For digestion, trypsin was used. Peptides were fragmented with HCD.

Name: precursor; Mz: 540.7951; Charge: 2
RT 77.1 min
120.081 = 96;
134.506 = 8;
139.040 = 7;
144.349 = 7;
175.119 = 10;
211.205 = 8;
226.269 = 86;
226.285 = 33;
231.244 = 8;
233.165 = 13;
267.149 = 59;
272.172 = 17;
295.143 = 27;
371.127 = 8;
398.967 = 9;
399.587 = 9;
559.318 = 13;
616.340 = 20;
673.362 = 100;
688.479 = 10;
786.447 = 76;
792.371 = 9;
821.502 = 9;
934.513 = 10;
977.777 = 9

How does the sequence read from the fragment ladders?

The precursor at m/z 540.7951, charge 2+, has a neutral mass of 1079.576 Da.

y series, C-terminal end first, starting from the mass of water plus a proton (19.018):
y1 175.119: +156.101 = R
y ion 559.318: +384.199 = an open gap
y ion 616.340: +57.022 = G
y ion 673.362: +57.022 = G
y ion 786.447: +113.085 = L/I
Spacing between the final y ion and MH+: 294.14 = possibly F + F

Result: [294.14]LGG[384.199]R, incomplete where a mass is shown. Any L could be I.

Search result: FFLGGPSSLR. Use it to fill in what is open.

294.14 Da is FF, whose residues add up to 294.137.
384.199 Da is PSSL, whose residues add up to 384.201.
Total: 1079.576 Da calculated, 1079.576 Da from the precursor.

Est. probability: 99%
Identified fragments: y1 (175.119); y5 (559.318); y6 (616.340); y7 (673.362); y8 (786.447); b2 (295.143); a2 (267.149); immonium F (120.081)